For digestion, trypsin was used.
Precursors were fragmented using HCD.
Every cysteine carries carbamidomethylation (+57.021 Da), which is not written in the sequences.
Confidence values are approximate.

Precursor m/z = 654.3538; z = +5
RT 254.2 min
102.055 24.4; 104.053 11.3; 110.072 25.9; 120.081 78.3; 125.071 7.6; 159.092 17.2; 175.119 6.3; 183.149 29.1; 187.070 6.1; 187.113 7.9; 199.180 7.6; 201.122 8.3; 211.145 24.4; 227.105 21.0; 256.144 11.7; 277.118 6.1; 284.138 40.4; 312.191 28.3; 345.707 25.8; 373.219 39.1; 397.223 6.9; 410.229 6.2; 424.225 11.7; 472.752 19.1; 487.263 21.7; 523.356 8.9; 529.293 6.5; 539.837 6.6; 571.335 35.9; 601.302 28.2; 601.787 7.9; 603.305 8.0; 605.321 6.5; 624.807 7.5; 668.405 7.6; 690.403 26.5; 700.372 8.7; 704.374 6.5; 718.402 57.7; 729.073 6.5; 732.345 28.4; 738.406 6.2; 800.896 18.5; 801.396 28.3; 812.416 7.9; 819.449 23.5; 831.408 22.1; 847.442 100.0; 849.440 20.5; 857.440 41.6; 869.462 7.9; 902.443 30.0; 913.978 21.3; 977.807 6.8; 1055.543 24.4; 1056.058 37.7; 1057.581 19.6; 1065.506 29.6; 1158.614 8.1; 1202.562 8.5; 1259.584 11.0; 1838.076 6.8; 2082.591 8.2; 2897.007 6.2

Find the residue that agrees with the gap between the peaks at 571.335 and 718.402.
Between the peaks lies a gap of 147.067, matching phenylalanine (F), for which the residue mass is 147.068.

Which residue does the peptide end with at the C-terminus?
R, arginine.

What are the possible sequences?
IRFPGFEPLTPWILDLLGHYAVMNNPTR
Probability: 0.90
Lower-ranked matches: -

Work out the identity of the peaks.
y1 = 175.12, y3 = 373.22, y3++ = 187.11, y4 = 487.26, y5 = 601.30, y6 = 732.35, y7 = 831.41, y8 = 902.44, y9 = 1065.51, y10 = 1202.56, y10++ = 601.79, y11 = 1259.58, y14++ = 800.90, y15++ = 857.44, y16++ = 913.98, y18++ = 1055.54, b5 = 571.34, b6 = 718.40, b7 = 847.44, b7++ = 424.23, b8++ = 472.75, b9 = 1057.58, b9++ = 529.29, b10 = 1158.61, a6 = 690.40, a7 = 819.45, int(PL-CO) = 183.15, int(PL) = 211.15, int(PW-CO) = 256.14, int(FE) = 277.12, int(PW) = 284.14, int(PLT) = 312.19, int(PWI) = 397.22, immonium E = 102.06, immonium M = 104.05, immonium H = 110.07, immonium F = 120.08, immonium W = 159.09, y14++ iso1 = 801.40

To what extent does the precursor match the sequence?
+8.0 ppm, based on a calculated m/z of 654.3485.

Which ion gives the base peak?
At m/z 847.442 the ion is b7, which denotes the first 7 residues (IRFPGFE), charge 1+.

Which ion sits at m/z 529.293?
The peak at m/z 529.293 is assigned to b9++, which represents the first 9 residues (IRFPGFEPL), charge 2+.

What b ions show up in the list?
b5, b6, b7, b8, b9 and b10.